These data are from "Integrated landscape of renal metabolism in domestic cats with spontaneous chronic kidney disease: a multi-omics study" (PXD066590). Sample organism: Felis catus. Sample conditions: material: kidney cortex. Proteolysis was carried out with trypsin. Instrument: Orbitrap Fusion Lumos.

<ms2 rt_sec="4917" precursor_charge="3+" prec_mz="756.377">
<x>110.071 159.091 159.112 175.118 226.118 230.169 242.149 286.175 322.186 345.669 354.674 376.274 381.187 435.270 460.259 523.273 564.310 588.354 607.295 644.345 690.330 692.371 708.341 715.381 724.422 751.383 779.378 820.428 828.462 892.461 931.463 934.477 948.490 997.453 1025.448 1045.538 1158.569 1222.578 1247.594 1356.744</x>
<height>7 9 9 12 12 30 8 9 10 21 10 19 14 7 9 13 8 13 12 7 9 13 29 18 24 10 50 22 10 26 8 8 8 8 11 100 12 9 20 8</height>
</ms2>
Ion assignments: 175.12 y1 +R | 322.19 y2 +F | 435.27 y3 +L | 564.31 y4 +E | 692.37 y5 +Q | 820.43 y6 +Q | 948.49 y7 +Q | 1045.54 y8 +P | 523.27 y8 2+ | 1247.59 y10 +SD | 460.26 b2 +[TMT6plex]-ET | 607.30 b3 +M[Oxidation] | 708.34 b4 +T | 779.38 b5 +A | 892.46 b6 +L | 1222.58 b9 +QSD | 931.46 y7-NH3 | 644.35 b4-CH4SO | 690.33 b4-H2O | 715.38 b5-CH4SO | 828.46 b6-CH4SO | 751.38 a5 | 226.12 int(PQ) | 242.15 int(LQ) | 286.18 int(TAL) | 230.17 cleaved tag
Leading candidate: [TMT6plex]-ETM[Oxidation]TALQSDPQQQELFR
ID confidence: 0.99
Other contenders: none close
PTMs: a TMT 6/10/11-plex tag on the N-terminus and oxidation on M3; Calculated mass: 2266.1103 Da; Intensity explained: 73%; Cleavages seen: 14 of 16; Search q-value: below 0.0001; From protein: Very long-chain specific acyl-CoA dehydrogenase, mitochondrial (ACADVL, A0ABI7XNW4); Position in protein: 644-660; Protein's organism: Felis catus; Stretches of unproven order: E1-T2, S8-D9